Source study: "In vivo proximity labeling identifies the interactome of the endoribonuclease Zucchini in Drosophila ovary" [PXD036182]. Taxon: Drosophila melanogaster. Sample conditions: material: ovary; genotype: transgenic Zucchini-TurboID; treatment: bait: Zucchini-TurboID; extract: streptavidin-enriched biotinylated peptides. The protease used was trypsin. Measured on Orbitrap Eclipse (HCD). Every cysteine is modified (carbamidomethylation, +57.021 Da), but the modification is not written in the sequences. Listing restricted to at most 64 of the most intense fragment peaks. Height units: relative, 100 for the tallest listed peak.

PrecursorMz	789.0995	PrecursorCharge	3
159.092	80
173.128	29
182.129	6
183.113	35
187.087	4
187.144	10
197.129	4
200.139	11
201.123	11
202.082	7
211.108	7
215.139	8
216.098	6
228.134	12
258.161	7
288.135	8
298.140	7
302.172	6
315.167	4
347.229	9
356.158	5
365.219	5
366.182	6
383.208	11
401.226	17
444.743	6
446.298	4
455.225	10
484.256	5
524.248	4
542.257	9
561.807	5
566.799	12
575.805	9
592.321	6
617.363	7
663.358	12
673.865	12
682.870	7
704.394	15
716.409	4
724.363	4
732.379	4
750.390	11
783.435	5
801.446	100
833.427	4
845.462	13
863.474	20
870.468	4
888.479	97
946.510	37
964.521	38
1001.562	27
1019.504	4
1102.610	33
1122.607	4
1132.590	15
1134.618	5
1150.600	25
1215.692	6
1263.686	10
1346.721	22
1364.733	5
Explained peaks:
347.229	y3
446.298	y4
617.363	y6
704.394	y7
801.446	y8
401.226	y8^2
888.479	y9
444.743	y9^2
1001.562	y10
1102.610	y11
1215.692	y12
228.134	b2
592.321	b5
663.358	b6
750.390	b7
863.474	b8
964.521	b9
1150.600	b10
575.805	b10^2
1263.686	b11
1364.733	b12
682.870	b12^2
215.139	y4-NH3^2
870.468	y9-H2O
211.108	b2-NH3
732.379	b7-H2O
845.462	b8-H2O
946.510	b9-H2O
1132.590	b10-H2O
566.799	b10-H2O^2
1346.721	b12-H2O
673.865	b12-H2O^2
200.139	a2
1122.607	a10
173.128	SI-CO internal
183.113	SI-H2O internal
201.123	SI internal
288.135	TW internal
302.172	SIT internal
356.158	PSGN internal
455.225	PSGNV internal
542.257	PSGNVS internal
159.092	W immonium
Top hit: ININHASITWLTISPSGNVSIK
Chance of being right: 99%
Modifications: none | Formula: C106H173N29O32 | Calculated mass: 2364.2801 Da | Protein's organism: Drosophila melanogaster | Observed mass: 2364.277 Da | Order not fixed by the main ion series: I1-N2, I3-H5, G17-N18, S20-K22